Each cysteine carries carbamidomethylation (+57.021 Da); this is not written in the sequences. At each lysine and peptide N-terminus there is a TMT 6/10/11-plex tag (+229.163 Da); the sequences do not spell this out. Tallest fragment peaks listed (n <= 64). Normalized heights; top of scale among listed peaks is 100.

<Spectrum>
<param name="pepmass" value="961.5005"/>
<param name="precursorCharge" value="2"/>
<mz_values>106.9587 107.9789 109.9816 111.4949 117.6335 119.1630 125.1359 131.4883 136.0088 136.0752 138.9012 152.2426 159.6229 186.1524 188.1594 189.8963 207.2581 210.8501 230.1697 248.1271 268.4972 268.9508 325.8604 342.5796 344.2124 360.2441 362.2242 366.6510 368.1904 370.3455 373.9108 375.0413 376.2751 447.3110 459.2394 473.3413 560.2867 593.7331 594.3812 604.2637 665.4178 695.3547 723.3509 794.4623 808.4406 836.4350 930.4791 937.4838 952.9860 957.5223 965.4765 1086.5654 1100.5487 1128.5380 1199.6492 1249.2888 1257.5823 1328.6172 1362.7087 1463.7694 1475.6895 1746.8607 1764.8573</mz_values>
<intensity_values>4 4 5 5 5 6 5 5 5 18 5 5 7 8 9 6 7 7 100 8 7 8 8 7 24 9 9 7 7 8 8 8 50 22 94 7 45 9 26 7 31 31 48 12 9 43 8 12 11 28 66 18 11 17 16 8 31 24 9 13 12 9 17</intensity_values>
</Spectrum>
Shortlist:
- NDTYLEYEAFAK [99%]
Modified residues: only the fixed ones; Share of listed intensity explained: 76%; Residues whose order the peaks leave open: none
Annotated peaks:
136.0752  immonium Y
230.1697  cleaved tag
344.2124  b1
376.2751  y1
447.3110  y2
459.2394  b2
560.2867  b3
594.3812  y3
665.4178  y4
695.3547  a4
723.3509  b4
794.4623  y5
808.4406  a5
836.4350  b5
937.4838  a6
952.9860  parent-NH3 2+
957.5223  y6
965.4765  b6
1086.5654  y7
1100.5487  a7
1128.5380  b7
1199.6492  y8
1257.5823  b8
1328.6172  b9
1362.7087  y9
1463.7694  y10
1475.6895  b10

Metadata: The digest was prepared with trypsin. Instrument = Orbitrap Fusion Lumos.